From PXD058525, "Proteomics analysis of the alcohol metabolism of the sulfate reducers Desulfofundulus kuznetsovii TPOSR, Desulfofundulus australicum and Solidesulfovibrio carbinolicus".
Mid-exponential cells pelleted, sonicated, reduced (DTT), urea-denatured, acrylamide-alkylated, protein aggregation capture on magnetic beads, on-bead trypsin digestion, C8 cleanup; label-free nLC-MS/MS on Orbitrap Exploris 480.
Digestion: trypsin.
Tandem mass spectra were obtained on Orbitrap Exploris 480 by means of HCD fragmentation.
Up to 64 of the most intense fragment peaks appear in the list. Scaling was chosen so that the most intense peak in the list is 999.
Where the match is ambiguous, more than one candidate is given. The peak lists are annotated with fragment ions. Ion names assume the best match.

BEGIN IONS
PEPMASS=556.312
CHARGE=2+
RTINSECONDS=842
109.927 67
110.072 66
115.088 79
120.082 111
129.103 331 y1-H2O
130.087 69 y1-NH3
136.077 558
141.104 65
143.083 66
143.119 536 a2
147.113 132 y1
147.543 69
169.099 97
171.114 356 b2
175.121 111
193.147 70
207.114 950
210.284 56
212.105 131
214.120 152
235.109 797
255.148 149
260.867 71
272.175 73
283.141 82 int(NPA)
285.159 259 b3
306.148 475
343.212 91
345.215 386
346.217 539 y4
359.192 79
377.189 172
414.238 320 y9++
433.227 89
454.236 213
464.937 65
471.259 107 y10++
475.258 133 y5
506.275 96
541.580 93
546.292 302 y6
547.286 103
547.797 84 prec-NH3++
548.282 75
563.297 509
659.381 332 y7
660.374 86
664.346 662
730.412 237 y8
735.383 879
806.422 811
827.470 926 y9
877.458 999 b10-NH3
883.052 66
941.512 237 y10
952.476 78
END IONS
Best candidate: AVNPALAEAGAK
How sure: confident, 99%
Monoisotopic mass: 1110.6033 Da | Measured neutral mass: 1110.609 Da | Stretches of unproven order: A1-V2, A9-A11
Probably co-isolated: AYAAATGYAPR, charge 2, m/z 556.28; its peaks: y1 175.12, b2 235.11, y2 272.18, b3 306.15, y3 343.21, y4 506.28, y5 563.30, y6 664.35, y7 735.38, y8 806.42